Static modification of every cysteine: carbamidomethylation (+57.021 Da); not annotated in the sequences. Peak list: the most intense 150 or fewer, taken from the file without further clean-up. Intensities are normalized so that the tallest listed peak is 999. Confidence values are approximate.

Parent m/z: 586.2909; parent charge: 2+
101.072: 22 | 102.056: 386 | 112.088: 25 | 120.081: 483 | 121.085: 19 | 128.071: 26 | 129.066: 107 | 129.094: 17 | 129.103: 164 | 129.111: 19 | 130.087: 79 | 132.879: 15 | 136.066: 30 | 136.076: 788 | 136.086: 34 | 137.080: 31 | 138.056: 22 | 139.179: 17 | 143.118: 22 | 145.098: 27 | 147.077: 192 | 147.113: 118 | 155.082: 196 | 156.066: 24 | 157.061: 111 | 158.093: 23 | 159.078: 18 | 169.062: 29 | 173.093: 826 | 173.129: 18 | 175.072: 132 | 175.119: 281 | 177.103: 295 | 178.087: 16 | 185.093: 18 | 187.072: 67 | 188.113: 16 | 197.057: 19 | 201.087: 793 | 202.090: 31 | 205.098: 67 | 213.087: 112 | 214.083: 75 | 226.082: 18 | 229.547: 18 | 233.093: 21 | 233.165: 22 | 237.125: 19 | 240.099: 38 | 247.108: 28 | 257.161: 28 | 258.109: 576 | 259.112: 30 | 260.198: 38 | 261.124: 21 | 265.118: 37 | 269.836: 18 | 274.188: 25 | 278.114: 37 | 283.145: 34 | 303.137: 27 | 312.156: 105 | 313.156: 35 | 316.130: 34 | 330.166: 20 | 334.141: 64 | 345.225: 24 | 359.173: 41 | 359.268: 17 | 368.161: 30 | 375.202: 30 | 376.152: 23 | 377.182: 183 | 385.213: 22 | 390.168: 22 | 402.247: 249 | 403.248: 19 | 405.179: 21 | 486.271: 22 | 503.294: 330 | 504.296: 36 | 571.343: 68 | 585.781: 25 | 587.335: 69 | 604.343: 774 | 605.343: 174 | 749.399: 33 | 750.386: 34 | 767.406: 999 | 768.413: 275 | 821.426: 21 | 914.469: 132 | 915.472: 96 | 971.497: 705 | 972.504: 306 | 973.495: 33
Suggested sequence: AEGFYTTGAVR
Reliability: confident, 99%
Also possible: none close
PTMs: none
Precursor error: +0.3 ppm
Bond coverage: 9 of 10
Protein match: Myelin proteolipid protein (PLP1, P60201)
Taxon: Homo sapiens
Neutral mass: 1170.567 Da
Fragment annotation: 101.072 -> int GA-CO; 102.056 -> Imm-E; 112.088 -> Imm-R-NH3; 120.081 -> Imm-F; 121.085 -> Imm-F iso1; 129.066 -> int GA; 136.076 -> Imm-Y; 137.080 -> Imm-Y iso1; 158.093 -> y1-NH3; 159.078 -> int TG; 169.062 -> int EG-H2O; 173.093 -> a2; 175.119 -> y1; 177.103 -> int GF-CO; 187.072 -> int EG; 201.087 -> b2; 202.090 -> b2 iso1; 205.098 -> int GF; 237.125 -> int YT-CO; 240.099 -> b3-H2O; 247.108 -> int YT-H2O; 257.161 -> y2-NH3; 258.109 -> b3; 259.112 -> b3 iso1; 265.118 -> int YT; 274.188 -> y2; 316.130 -> int EGF-H2O; 334.141 -> int EGF; 345.225 -> y3; 368.161 -> int GFY; 375.202 -> y7-H2O 2+; 377.182 -> a4; 402.247 -> y4; 403.248 -> y4 iso1; 405.179 -> b4; 486.271 -> y5-NH3; 503.294 -> y5; 504.296 -> y5 iso1; 604.343 -> y6; 605.343 -> y6 iso1; 749.399 -> y7-H2O; 750.386 -> y7-NH3; 767.406 -> y7; 768.413 -> y7 iso1; 914.469 -> y8; 915.472 -> y8 iso1; 971.497 -> y9; 972.504 -> y9 iso1

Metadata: The biological source of the sample is Homo sapiens. Sample details: run type: fraction series; material: post-mortem brain tissue; clinical group: dementia; fraction: ERLIC fraction 05. Fragmentation: HCD.